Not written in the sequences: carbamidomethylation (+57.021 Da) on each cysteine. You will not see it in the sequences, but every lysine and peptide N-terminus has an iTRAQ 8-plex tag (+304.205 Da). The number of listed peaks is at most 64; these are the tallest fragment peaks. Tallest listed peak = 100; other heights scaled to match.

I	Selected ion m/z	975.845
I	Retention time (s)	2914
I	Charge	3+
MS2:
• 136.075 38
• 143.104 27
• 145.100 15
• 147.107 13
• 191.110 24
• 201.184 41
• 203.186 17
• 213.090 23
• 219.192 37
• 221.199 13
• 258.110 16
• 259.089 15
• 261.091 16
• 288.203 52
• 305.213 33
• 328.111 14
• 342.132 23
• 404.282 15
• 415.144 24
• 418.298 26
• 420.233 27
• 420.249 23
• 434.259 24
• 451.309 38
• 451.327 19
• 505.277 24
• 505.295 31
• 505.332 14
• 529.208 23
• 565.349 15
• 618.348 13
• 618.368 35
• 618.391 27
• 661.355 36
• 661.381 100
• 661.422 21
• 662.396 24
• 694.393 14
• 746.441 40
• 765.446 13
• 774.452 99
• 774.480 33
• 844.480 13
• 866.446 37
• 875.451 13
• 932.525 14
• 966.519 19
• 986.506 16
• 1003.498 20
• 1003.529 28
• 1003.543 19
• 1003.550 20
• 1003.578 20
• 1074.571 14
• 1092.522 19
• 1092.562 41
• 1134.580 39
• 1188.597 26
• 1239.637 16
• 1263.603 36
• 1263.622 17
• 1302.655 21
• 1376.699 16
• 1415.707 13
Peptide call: LQDLPDSDNISIAFPDDGAWK (prob. 0.90)
PTMs: only the fixed ones
Chemical formula: C117[13C]14H201N31[15N]2O42
Monoisotopic mass: 2924.5017 Da
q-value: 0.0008
Precursor neutral mass: 2924.513 Da
Residues the ladder does not order: Q2-D3, P5-D8, S11-A13, P15-D17, G18-K21
Peak assignments:
| m/z | ion |
|---|---|
| 305.213 | tag ion |
| 418.298 | b1 |
| 661.381 | b3 |
| 765.446 | y4 |
| 774.480 | b4 |
| 1074.571 | y7-H2O |
| 1092.562 | y7 |
| 1188.597 | b8 |
| 1239.637 | y8 |
| 1302.655 | b9 |
| 1415.707 | b10 |
Likely also present: EAIQEQMEIFLLQEQVEKN (3+), giving b2 505.295, b6 1003.543, b7 1134.580, b8 1263.622, b9 1376.699

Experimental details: The sample derives from Arachis hypogaea. Sample details: run type: fraction series; material: shell; extract: high-pH reversed-phase peptide fraction; itraq channels: mixed treatment conditions. Peptides were generated by digestion with trypsin. Run on TripleTOF 5600.